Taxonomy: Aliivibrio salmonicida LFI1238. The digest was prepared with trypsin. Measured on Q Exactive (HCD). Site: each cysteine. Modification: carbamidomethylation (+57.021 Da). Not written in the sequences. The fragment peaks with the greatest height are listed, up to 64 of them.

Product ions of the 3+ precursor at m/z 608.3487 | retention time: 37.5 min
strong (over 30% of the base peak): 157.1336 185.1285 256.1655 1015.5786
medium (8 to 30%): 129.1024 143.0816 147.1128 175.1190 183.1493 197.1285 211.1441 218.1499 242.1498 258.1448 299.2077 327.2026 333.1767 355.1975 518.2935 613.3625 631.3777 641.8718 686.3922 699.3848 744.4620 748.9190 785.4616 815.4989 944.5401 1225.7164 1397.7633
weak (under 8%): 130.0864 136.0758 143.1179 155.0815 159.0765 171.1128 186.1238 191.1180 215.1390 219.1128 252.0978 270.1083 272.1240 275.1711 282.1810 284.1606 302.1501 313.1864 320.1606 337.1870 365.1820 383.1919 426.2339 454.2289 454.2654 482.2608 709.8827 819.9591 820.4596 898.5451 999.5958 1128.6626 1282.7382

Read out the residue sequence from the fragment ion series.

Precursor m/z 608.3487, charge 3+, neutral mass 1822.024 Da.

With water plus a proton (19.018) as the starting point, the y ladder from the C-terminus reads:
y1 147.1128: +128.0950 = K
y2 218.1499: +71.0371 = A
y3 333.1767: +115.0268 = D
y5 518.2935: +185.1168 = perhaps G + K (order unknown)
y6 631.3777: +113.0842 = L/I
y7 744.4620: +113.0843 = L/I
y8 815.4989: +71.0369 = A
y9 944.5401: +129.0412 = E
y10 1015.5786: +71.0385 = A
y11 1128.6626: +113.0840 = L/I
y12 1225.7164: +97.0538 = P
y13 1282.7382: +57.0218 = G
y14 1397.7633: +115.0251 = maybe D
Spacing between the final y ion and MH+: 425.27 = a gap, left open

b ladder, read from the N-terminal end, beginning with a proton (1.007):
b2 185.1285: +184.1212 = perhaps A + L/I (order unknown)
b3 256.1655: +71.0370 = A
b4 327.2026: +71.0371 = A

Joining the ladders at b 327.2026 and y 1397.7633: 99.07 = V

Together the steps give (184.1212 Da)AAV(115.0251 Da)GPLAEALL(185.1168 Da)DAK, with each open stretch written as its mass. Leu and Ile weigh the same, so both are written L.

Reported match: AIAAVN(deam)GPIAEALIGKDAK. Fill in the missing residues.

Gap 184.1212 -> AI (184.121)
Gap 115.0251 -> N(deam) (115.027)
Gap 185.1168 -> GK (185.116)
The whole peptide comes to 1822.020 Da, against 1822.024 measured.

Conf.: 99%
Ions assigned: 129.1024 -> y1-H2O, 130.0864 -> y1-NH3, 143.0816 -> internal AA, 143.1179 -> internal AV-CO, 147.1128 -> y1, 155.0815 -> internal GP, 157.1336 -> a2, 171.1128 -> internal AV, 183.1493 -> internal PI-CO, 185.1285 -> b2, 186.1238 -> internal GK, 211.1441 -> internal PI, 218.1499 -> y2, 242.1498 -> internal AAV, 256.1655 -> b3, 270.1083 -> internal N(deam)GP, 272.1240 -> internal VN(deam)G, 282.1810 -> internal PIA, 299.2077 -> a4, 327.2026 -> b4, 333.1767 -> y3, 383.1919 -> internal N(deam)GPI, 482.2608 -> internal PIAEA, 518.2935 -> y5, 613.3625 -> y12++, 631.3777 -> y6, 641.8718 -> y13++, 699.3848 -> y14++, 744.4620 -> y7, 748.9190 -> y15++, 815.4989 -> y8, 819.9591 -> y17++, 820.4596 -> y17++ isotope, 944.5401 -> y9, 1015.5786 -> y10, 1128.6626 -> y11, 1225.7164 -> y12, 1282.7382 -> y13, 1397.7633 -> y14